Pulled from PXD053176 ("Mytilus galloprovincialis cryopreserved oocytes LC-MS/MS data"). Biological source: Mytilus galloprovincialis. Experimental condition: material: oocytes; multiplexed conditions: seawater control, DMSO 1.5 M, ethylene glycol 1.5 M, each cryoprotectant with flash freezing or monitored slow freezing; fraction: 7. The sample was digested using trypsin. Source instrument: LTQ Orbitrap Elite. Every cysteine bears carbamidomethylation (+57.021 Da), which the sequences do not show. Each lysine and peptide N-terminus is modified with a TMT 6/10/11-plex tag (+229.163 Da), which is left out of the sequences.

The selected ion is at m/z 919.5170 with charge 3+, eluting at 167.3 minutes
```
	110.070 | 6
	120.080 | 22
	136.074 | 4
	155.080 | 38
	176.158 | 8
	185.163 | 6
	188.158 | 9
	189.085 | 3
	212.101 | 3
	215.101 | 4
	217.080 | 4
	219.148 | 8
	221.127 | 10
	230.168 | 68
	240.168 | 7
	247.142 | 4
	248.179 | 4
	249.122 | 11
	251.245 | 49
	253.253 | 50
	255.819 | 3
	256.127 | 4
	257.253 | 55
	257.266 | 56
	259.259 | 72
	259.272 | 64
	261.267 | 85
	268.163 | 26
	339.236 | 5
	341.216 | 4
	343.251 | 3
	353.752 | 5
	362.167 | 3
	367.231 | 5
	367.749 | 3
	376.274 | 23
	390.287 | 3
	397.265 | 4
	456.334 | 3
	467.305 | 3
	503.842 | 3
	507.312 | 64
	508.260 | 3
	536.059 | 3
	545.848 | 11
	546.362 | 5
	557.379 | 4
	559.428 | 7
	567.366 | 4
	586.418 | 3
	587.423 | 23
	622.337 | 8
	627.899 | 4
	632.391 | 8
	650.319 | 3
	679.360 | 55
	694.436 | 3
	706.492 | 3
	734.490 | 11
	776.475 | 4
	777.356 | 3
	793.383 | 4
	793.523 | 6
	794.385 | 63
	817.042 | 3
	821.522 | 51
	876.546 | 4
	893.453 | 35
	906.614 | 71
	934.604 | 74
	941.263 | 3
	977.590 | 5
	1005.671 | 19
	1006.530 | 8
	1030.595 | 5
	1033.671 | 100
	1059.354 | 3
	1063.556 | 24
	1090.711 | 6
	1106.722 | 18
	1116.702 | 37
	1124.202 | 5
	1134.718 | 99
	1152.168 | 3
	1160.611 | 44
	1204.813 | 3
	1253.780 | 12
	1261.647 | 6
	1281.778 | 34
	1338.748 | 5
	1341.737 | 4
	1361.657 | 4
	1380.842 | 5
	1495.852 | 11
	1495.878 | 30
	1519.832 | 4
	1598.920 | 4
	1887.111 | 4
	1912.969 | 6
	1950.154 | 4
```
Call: KFSLVTFVDTPGLVDGDMK
Conf.: 0.99
Runners-up: none found
PTMs: only the fixed ones
Chemical formula: C118[13C]12H209N24[15N]3O35S
Precursor mass error: -5.3 ppm
Explained intensity: 64%
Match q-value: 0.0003
Neutral mass: 2755.529 Da
Peak identities:
376.274,y1 +K
507.312,y2 +M
622.337,y3 +D
679.360,y4 +G
794.385,y5 +D
893.453,y6 +V
1006.530,y7 +L
1063.556,y8 +G
1160.611,y9 +P
1261.647,y10 +T
587.423,b1 +K
734.490,b2 +F
367.749,b2++
821.522,b3 +S
934.604,b4 +L
1033.671,b5 +V
1134.718,b6 +T
1281.778,b7 +F
1380.842,b8 +V
1495.878,b9 +D
777.356,y5-NH3
1116.702,b6-H2O
632.391,b7-H2O++
1030.595,b15-H2O++
559.428,a1
706.492,a2
793.523,a3
906.614,a4
1005.671,a5
1106.722,a6
155.080,int(PG)
189.085,int(DT-CO)
215.101,int(VD)
217.080,int(DT)
219.148,int(FV-CO)
221.127,int(TF-CO)
247.142,int(FV)
249.122,int(TF)
256.127,int(TPG)
268.163,int(PGL)
362.167,int(FVD)
367.231,int(PGLV)
120.080,Imm-F
230.168,intact tag